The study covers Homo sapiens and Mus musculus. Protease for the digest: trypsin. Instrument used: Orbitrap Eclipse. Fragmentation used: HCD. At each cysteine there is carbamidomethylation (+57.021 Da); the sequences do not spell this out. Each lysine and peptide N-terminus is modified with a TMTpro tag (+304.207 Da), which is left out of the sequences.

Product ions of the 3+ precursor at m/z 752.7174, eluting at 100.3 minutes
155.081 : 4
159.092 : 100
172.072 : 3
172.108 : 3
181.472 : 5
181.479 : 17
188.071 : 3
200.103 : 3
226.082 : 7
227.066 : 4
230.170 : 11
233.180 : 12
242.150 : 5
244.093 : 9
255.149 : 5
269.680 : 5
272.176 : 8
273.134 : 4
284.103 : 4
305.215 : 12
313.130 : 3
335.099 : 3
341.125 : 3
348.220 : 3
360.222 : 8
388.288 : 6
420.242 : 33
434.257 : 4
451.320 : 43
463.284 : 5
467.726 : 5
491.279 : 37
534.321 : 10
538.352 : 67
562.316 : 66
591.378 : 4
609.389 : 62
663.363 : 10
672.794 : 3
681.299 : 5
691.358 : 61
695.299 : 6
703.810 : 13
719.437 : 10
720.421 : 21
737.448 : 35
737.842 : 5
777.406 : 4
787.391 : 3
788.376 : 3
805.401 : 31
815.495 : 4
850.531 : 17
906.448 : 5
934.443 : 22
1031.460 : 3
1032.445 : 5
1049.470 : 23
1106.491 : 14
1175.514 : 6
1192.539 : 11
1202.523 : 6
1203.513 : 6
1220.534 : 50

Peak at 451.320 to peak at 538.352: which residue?
The gap is 87.032, which matches serine (S), residue mass 87.032.

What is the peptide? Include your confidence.
DAAENEDGNWLQASK
P(correct): 0.99
Also possible: nothing close

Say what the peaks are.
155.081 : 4 [?]
159.092 : 100 [imm. W]
172.072 : 3 [internal GN]
172.108 : 3 [internal QA-CO]
181.472 : 5 [?]
181.479 : 17 [?]
188.071 : 3 [?]
200.103 : 3 [internal QA]
226.082 : 7 [internal EN-H2O]
227.066 : 4 [?]
230.170 : 11 [?]
233.180 : 12 [?]
242.150 : 5 [internal LQ]
244.093 : 9 [internal EN]
255.149 : 5 [?]
269.680 : 5 [y2++]
272.176 : 8 [?]
273.134 : 4 [?]
284.103 : 4 [?]
305.215 : 12 [intact tag]
313.130 : 3 [?]
335.099 : 3 [?]
341.125 : 3 [?]
348.220 : 3 [?]
360.222 : 8 [y4-H2O++]
388.288 : 6 [?]
420.242 : 33 [b1]
434.257 : 4 [?]
451.320 : 43 [y1]
463.284 : 5 [a2]
467.726 : 5 [?]
491.279 : 37 [b2]
534.321 : 10 [a3]
538.352 : 67 [y2]
562.316 : 66 [b3]
591.378 : 4 [y3-H2O]
609.389 : 62 [y3]
663.363 : 10 [a4]
672.794 : 3 [?]
681.299 : 5 [?]
691.358 : 61 [b4]
695.299 : 6 [?]
703.810 : 13 [?]
719.437 : 10 [y4-H2O]
720.421 : 21 [y4-NH3]
737.448 : 35 [y4]
737.842 : 5 [?]
777.406 : 4 [a5]
787.391 : 3 [b5-H2O]
788.376 : 3 [b5-NH3]
805.401 : 31 [b5]
815.495 : 4 [?]
850.531 : 17 [y5]
906.448 : 5 [a6]
934.443 : 22 [b6]
1031.460 : 3 [b7-H2O]
1032.445 : 5 [b7-NH3]
1049.470 : 23 [b7]
1106.491 : 14 [b8]
1175.514 : 6 [?]
1192.539 : 11 [a9]
1202.523 : 6 [b9-H2O]
1203.513 : 6 [b9-NH3]
1220.534 : 50 [b9]

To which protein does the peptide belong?
Tetratricopeptide repeat protein 33 (Ttc33, Q9D6K7, Mus musculus), residues 31 to 45.